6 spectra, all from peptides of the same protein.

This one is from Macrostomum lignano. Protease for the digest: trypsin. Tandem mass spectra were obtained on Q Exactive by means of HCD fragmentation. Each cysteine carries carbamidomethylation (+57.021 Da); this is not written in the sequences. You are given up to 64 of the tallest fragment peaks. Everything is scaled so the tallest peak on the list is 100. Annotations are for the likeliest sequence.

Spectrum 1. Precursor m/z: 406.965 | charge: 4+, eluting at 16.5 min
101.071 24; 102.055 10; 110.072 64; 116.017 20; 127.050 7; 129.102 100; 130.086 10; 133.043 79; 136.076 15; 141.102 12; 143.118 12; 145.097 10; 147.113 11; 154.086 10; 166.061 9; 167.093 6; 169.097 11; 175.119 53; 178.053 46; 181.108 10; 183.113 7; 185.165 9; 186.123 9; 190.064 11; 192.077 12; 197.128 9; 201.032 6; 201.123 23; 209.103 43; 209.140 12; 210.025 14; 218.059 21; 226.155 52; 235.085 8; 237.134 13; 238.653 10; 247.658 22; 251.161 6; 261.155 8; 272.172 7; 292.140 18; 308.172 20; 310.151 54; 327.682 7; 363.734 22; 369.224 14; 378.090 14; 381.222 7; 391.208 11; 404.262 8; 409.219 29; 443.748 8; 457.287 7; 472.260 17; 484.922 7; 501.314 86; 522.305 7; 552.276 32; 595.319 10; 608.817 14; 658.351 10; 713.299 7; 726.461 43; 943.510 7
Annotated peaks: 110.072 is imm. H, 133.043 is imm. C(cam), 145.097 is a2, 175.119 is y1, 251.161 is y4(2+), 292.140 is b3-H2O, 308.172 is int AHV, 310.151 is b3, 363.734 is y6(2+), 378.090 is int CGC, 381.222 is a4, 391.208 is b4-H2O, 404.262 is y3, 409.219 is b4, 443.748 is y7(2+), 472.260 is y8(2+), 484.922 is y12(3+), 501.314 is y4, 522.305 is b5, 552.276 is y9(2+), 608.817 is y10(2+), 658.351 is y11(2+), 726.461 is y6, 943.510 is y8
Proposed peptide: TAHVICGCPKPTKR (prob. 0.99)

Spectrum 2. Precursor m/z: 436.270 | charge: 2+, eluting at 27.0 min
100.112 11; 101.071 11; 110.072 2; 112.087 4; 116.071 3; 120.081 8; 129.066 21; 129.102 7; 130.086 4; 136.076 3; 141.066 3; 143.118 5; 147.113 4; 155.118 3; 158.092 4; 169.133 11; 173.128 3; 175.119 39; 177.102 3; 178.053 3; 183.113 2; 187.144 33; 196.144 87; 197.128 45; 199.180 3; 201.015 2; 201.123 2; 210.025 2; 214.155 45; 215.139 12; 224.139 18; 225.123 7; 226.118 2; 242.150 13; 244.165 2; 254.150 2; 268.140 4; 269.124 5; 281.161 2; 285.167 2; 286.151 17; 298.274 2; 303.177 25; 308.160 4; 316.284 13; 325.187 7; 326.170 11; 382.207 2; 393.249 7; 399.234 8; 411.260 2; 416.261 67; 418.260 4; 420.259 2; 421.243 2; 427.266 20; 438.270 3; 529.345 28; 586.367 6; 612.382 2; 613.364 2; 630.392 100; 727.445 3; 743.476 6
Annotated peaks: 101.071 is a1, 112.087 is imm. R-NH3, 158.092 is y1-NH3, 175.119 is y1, 187.144 is int IT-CO, 197.128 is int IT-H2O, 214.155 is a2, 215.139 is int IT, 224.139 is b2-H2O, 225.123 is b2-NH3, 242.150 is b2, 285.167 is y2-H2O, 286.151 is y2-NH3, 303.177 is y2, 325.187 is b3-H2O, 326.170 is b3-NH3, 399.234 is y3-NH3, 416.261 is y3, 427.266 is precursor-H2O(2+), 438.270 is b4-H2O, 529.345 is y4, 612.382 is y5-H2O, 613.364 is y5-NH3, 630.392 is y5, 743.476 is y6
Proposed peptide: QITIIQR (prob. 0.99)

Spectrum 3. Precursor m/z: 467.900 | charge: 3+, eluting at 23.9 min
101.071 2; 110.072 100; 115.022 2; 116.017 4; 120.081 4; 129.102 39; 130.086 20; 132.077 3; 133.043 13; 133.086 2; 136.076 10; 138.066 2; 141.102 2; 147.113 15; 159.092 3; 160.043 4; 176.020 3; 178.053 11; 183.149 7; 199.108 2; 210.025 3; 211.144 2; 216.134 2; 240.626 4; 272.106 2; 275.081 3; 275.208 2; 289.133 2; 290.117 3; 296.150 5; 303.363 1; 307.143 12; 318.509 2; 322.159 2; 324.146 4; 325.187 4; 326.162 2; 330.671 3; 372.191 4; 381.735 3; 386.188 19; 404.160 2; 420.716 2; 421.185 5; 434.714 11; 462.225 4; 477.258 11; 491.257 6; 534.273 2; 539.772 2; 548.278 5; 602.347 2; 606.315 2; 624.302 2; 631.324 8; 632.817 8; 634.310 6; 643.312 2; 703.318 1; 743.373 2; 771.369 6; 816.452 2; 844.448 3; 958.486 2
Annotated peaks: 101.071 is imm. Q, 110.072 is imm. H, 129.102 is y1-H2O, 130.086 is y1-NH3, 133.043 is imm. C(cam), 136.076 is imm. Y, 147.113 is y1, 159.092 is imm. W, 183.149 is int PI-CO, 211.144 is int PI, 240.626 is b3(2+), 275.081 is int NC, 289.133 is y2-H2O, 290.117 is y2-NH3, 296.150 is a2, 307.143 is y2, 322.159 is b4(2+), 324.146 is b2, 325.187 is int PIN, 386.188 is b5(2+), 404.160 is y3-NH3, 421.185 is y3, 434.714 is b6(2+), 462.225 is precursor-NH3(3+), 491.257 is b7(2+), 534.273 is y4, 539.772 is y8(2+), 548.278 is b8(2+), 624.302 is y9-NH3(2+), 631.324 is y5, 632.817 is y9(2+), 634.310 is int WRYQ, 643.312 is b4, 743.373 is a5, 771.369 is b5
Proposed peptide: HWRYQPINCK (prob. 0.99)

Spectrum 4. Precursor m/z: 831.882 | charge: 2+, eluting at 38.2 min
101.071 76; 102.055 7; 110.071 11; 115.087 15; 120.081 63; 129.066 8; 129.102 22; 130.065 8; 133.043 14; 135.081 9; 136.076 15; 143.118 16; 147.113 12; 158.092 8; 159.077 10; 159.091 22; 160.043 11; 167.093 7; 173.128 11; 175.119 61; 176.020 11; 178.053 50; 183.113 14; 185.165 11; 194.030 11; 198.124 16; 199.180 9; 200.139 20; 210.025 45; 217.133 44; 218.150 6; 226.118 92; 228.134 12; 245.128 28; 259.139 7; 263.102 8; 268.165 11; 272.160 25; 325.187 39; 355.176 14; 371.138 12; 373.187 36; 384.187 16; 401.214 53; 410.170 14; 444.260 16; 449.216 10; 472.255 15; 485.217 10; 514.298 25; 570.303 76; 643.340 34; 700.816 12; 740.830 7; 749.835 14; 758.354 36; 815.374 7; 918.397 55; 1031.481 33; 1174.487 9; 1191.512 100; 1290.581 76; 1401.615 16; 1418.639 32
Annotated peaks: 101.071 is imm. Q, 102.055 is imm. E, 120.081 is imm. F, 133.043 is imm. C(cam), 158.092 is y1-NH3, 175.119 is y1, 198.124 is int PQ-CO, 200.139 is int QV-CO, 217.133 is a2, 226.118 is int PQ, 228.134 is int QV, 245.128 is b2, 325.187 is int PQV, 355.176 is b3-H2O, 373.187 is b3, 384.187 is y3-NH3, 401.214 is y3, 444.260 is a4, 472.255 is b4, 485.217 is int PQVC, 514.298 is y4, 643.340 is y5, 700.816 is y11-H2O(2+), 749.835 is y12-NH3(2+), 918.397 is y7, 1031.481 is y8, 1174.487 is y9-NH3, 1191.512 is y9, 1290.581 is y10, 1401.615 is y11-NH3, 1418.639 is y11
Proposed peptide: FPQVCICDELPER (prob. 0.99)

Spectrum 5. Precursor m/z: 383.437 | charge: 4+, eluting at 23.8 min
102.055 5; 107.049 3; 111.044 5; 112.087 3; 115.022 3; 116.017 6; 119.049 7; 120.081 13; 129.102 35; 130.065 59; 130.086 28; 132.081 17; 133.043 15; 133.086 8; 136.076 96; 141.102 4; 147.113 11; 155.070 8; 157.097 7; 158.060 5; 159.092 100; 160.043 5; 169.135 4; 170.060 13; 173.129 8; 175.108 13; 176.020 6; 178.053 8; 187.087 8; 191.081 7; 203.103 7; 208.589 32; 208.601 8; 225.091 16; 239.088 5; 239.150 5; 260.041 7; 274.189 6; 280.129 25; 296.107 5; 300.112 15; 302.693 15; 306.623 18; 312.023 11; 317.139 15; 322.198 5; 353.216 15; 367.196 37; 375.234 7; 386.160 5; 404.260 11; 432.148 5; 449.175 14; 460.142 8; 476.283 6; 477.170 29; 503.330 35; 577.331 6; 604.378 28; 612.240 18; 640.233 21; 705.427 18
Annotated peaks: 112.087 is imm. R-NH3, 129.102 is y1-H2O, 130.086 is y1-NH3, 133.043 is a1, 136.076 is imm. Y, 147.113 is y1, 159.092 is imm. W, 175.108 is int TT-CO, 203.103 is int TT, 239.088 is b3(2+), 300.112 is b2-NH3, 302.693 is y5(2+), 317.139 is b2, 353.216 is y6(2+), 404.260 is y3, 449.175 is a3, 460.142 is b3-NH3, 477.170 is b3, 503.330 is y4, 604.378 is y5, 612.240 is a4, 640.233 is b4, 705.427 is y6
Proposed peptide: CRCYWTTVRTK (prob. 0.99)

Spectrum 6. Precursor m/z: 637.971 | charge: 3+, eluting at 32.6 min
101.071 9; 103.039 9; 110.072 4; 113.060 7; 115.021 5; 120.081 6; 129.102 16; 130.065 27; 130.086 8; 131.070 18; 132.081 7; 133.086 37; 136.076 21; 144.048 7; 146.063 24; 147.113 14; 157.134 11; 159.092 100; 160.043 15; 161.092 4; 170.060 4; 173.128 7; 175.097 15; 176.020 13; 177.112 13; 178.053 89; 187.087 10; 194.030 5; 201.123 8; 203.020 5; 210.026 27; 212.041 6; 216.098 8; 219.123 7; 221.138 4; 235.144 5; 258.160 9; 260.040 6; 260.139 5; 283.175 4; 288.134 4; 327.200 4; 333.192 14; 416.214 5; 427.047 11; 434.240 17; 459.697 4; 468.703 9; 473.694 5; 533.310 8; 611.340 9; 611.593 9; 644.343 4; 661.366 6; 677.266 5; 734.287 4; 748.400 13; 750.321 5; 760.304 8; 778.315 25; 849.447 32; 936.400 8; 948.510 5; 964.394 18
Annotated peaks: 101.071 is imm. Q, 129.102 is y1-H2O, 130.086 is y1-NH3, 147.113 is y1, 159.092 is imm. W, 333.192 is y2, 416.214 is int VTSQ, 434.240 is y3, 473.694 is b8-H2O(2+), 533.310 is y4, 644.343 is y5-NH3, 661.366 is y5, 677.266 is b6, 748.400 is y6, 750.321 is a7, 760.304 is b7-H2O, 778.315 is b7, 849.447 is y7, 936.400 is a8, 948.510 is y8, 964.394 is b8
Proposed peptide: CERSSGTWVTSQVTWK (prob. 0.99)

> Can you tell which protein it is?
GON domain-containing protein (A0A1I8G1P9).